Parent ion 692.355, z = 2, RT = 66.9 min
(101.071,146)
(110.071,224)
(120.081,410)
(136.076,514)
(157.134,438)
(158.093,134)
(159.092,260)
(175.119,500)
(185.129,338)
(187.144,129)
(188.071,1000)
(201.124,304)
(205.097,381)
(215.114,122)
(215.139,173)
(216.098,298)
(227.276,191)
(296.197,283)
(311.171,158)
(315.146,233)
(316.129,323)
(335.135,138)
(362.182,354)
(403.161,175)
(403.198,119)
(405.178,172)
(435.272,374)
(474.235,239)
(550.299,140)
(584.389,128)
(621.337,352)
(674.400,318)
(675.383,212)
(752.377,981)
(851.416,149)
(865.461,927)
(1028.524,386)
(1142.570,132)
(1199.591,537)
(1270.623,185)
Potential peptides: {"LAGNYLMADLFR": 0.90}
Modifications: none; Intensity explained: 52%; Neutral mass: 1382.695 Da; Order taken from the database: L10-F11
Assigned peaks: 120.081 is imm. F; 136.076 is imm. Y; 157.134 is a2+; 158.093 is y1-NH3+; 175.119 is y1+; 185.129 is b2+; 335.135 is internal GNY; 435.272 is y3+; 550.299 is y4+; 621.337 is y5+; 752.377 is y6+; 865.461 is y7+; 1028.524 is y8+; 1142.570 is y9+; 1199.591 is y10+; 1270.623 is y11+

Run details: Proteolysis was carried out with trypsin. The method of fragmentation was HCD.